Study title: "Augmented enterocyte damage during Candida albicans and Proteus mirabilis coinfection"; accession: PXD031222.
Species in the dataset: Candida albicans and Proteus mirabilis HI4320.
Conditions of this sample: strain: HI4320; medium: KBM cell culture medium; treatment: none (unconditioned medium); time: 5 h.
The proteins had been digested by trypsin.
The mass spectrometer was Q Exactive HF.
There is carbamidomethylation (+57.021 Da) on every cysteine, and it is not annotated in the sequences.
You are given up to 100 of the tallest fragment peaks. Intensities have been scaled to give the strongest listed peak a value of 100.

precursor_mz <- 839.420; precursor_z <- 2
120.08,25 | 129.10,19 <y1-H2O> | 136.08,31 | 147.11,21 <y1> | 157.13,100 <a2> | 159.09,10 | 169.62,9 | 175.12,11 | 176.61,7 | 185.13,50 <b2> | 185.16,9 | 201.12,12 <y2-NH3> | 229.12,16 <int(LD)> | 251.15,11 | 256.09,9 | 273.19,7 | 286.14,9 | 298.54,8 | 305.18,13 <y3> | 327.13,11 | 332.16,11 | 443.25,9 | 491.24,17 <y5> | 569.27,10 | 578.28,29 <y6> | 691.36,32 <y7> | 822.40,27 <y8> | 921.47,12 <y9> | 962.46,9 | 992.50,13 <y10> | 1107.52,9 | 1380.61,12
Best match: AILDGTDAVMLSGESAK - near certain, 99%
PTMs: none; Formula: C70H120N18O27S; Explained intensity: 62%; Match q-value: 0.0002; Protein: Pyruvate kinase (pykF, B4EWN5); Position in protein: 301-317; Taxon: Proteus mirabilis; Observed mass: 1676.825 Da; Cleavage: one end was not made by the enzyme